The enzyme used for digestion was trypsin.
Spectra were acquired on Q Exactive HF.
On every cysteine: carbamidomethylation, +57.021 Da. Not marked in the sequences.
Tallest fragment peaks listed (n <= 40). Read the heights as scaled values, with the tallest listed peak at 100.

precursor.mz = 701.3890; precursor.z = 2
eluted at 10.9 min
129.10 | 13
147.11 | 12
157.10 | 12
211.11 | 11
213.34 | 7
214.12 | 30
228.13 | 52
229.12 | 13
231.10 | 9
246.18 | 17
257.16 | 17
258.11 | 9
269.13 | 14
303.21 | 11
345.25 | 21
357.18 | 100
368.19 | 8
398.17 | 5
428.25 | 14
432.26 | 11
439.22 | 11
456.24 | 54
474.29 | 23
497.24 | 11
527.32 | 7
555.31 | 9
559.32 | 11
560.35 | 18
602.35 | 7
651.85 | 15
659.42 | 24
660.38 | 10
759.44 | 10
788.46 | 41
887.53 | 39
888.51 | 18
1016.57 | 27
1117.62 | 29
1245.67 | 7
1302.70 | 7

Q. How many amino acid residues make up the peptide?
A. Its length is 13 residues.

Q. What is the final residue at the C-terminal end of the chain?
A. Lysine, K.

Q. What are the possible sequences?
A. VGGATEVEVKERK
Posterior probability: 0.99

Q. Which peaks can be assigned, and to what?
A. a2 (129.10) | y1 (147.11) | b2 (157.10) | internal EV-H2O (211.11) | b3 (214.12) | internal EV (229.12) | internal TE (231.10) | y2 (303.21) | b5-H2O (368.19) | y3 (432.26) | b6-H2O (497.24) | y9(2+) (559.32) | y4 (560.35) | y12(2+) (651.85) | y5 (659.42) | y6 (788.46) | y7 (887.53) | y8 (1016.57) | y9 (1117.62) | y11 (1245.67) | y12 (1302.70)

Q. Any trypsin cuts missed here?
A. n = 2; after K10 and R12.

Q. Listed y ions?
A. y1, y2, y3, y4, y5, y6, y7, y8, y9, y11 and y12.